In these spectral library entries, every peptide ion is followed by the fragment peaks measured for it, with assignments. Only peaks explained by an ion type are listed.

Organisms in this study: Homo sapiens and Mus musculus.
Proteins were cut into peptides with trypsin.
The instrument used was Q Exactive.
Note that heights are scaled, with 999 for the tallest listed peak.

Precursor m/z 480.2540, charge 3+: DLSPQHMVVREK
[
101.071 = 102 Q immonium
104.053 = 170 M immonium
110.071 = 185 H immonium
129.102 = 154 y1-H2O
130.086 = 59 y1-NH3
147.113 = 65 y1
157.097 = 74 internal SP-CO
185.092 = 36 internal SP
201.123 = 999 a2
226.118 = 57 internal PQ
229.118 = 204 b2
449.750 = 134 y7^2
504.774 = 37 y8-H2O^2
505.266 = 98 y8-NH3^2
513.779 = 47 y8^2
531.323 = 61 y4
562.305 = 167 y9^2
597.313 = 37 y10-NH3^2
605.821 = 301 y10^2
630.395 = 95 y5
761.437 = 156 y6
898.488 = 176 y7
1026.550 = 35 y8
]
How sure: firm, 99%

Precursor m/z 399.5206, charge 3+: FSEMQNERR
[
84.045 = 48 E-H2O immonium
102.055 = 36 E immonium
104.053 = 62 M immonium
112.087 = 41 R-NH3 immonium
120.081 = 999 F immonium
166.113 = 25 y2^2
175.119 = 144 y1
189.087 = 55 internal SE-CO
199.073 = 321 internal SE-H2O
207.112 = 87 a2
217.081 = 61 internal SE
235.107 = 26 b2
331.220 = 38 y2
417.202 = 138 y6^2
472.719 = 45 y7-H2O^2
481.727 = 213 y7^2
516.237 = 28 y8-H2O^2
525.242 = 662 y8^2
685.329 = 27 y5-NH3
]
How sure: firm, 99%

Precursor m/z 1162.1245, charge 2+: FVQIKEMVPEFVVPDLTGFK
[
219.148 = 86 a2
242.150 = 60 internal QI
247.143 = 100 b2
351.202 = 69 y3
374.171 = 47 internal PEF
375.202 = 775 b3
452.249 = 73 y4
473.240 = 92 internal VPEF
488.285 = 119 b4
565.331 = 117 y5
572.303 = 98 internal PEFVV
727.417 = 73 b6-H2O
745.423 = 242 b6
759.408 = 49 y7-H2O
777.413 = 999 y7
876.470 = 431 b7
918.491 = 44 y16^2
947.542 = 78 a8
957.528 = 44 b8-H2O
975.534 = 441 b8
1122.609 = 90 y10
1447.773 = 219 b12
1546.817 = 84 b13
1578.820 = 148 y14
1689.861 = 44 y15-H2O
1707.864 = 230 y15
1835.958 = 160 y16
]
How sure: good, 95%

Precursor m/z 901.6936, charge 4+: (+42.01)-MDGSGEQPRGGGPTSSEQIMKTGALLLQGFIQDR
[
289.084 = 93 b2
346.105 = 106 b3
358.209 = 66 internal KTGA
418.203 = 161 y3
423.217 = 104 y7-H2O^2
433.141 = 101 b4
531.292 = 147 y4
678.355 = 181 y5
735.376 = 999 y6
846.404 = 139 y7-NH3
863.435 = 655 y7
976.518 = 403 y8
1057.873 = 72 y30^3
1058.209 = 156 y30^3 M+1
1089.608 = 109 y9
1105.888 = 99 y32^3
1144.238 = 131 y33^3
1144.573 = 446 y33^3 M+1
1201.537 = 143 b24^2
1258.082 = 78 b25^2
1314.635 = 79 b26^2
1330.742 = 67 y12
1431.795 = 101 y13
1800.748 = 75 b18
1913.841 = 122 b19
2044.864 = 161 b20
]
How sure: firm, 99%

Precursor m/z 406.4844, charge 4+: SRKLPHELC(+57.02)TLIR
[
175.118 = 581 y1
271.176 = 154 y2-NH3
288.202 = 999 y2
360.219 = 153 b6^2
401.286 = 379 y3
424.741 = 413 b7^2
481.282 = 750 b8^2
502.334 = 217 y4
561.296 = 190 b9^2
]
How sure: firm, 99%